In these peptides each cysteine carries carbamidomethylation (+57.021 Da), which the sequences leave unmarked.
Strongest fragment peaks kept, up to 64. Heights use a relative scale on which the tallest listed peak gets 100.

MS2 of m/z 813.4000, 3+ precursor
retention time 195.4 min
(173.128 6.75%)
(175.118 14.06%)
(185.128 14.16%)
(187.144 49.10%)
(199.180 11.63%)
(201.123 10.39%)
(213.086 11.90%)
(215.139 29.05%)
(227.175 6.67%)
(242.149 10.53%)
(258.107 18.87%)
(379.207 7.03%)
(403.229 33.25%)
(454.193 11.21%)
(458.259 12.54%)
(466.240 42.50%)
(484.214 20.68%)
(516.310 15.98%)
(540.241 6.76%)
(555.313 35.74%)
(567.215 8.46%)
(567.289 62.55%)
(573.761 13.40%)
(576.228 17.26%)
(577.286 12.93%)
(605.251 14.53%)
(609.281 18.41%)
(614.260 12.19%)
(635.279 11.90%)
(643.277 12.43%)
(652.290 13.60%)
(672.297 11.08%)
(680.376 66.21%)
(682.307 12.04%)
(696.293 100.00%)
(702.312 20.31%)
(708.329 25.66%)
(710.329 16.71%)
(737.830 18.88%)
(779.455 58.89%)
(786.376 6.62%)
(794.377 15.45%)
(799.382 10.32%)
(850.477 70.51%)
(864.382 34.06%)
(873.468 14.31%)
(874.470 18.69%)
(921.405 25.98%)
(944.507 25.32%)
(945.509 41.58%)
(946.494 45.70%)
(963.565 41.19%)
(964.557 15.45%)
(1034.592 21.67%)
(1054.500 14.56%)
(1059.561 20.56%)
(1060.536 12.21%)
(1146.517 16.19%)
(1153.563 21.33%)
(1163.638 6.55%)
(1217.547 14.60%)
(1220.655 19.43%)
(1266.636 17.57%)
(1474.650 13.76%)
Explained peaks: 175.12 -> y_1; 185.13 -> int(AL); 187.14 -> int(LT-CO); 213.09 -> b_2; 215.14 -> int(LT); 258.11 -> int(AGE); 379.21 -> y_3; 454.19 -> b_5; 466.24 -> y_4; 484.21 -> int(PGSGGQ); 567.29 -> y_5; 680.38 -> y_6; 696.29 -> b_8; 850.48 -> y_8; 864.38 -> b_10; 921.41 -> b_11; 963.57 -> y_9; 1034.59 -> y_10; 1146.52 -> b_14; 1163.64 -> y_11; 1217.55 -> b_15; 1220.66 -> y_12; 1474.65 -> b_18
Leading candidate: PDPGSGGQPAGPGAAGEALAVLTSFGR isolated at M+1
Estimated confidence: 90%
Modifications: none | Chemical formula: C105H165N31O36 | Theoretical neutral mass: 2436.2034 Da | Intensity explained: 49% | Bonds covered: 16 of 26 | Neutral mass: 2437.178 Da (M+1 peak)

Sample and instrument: Sample: Homo sapiens. Conditions of this sample: material: cultured cells; medium: RPMI 1640 with 10% fetal calf serum. Enzyme used for proteolysis: trypsin. Fragmentation type: HCD.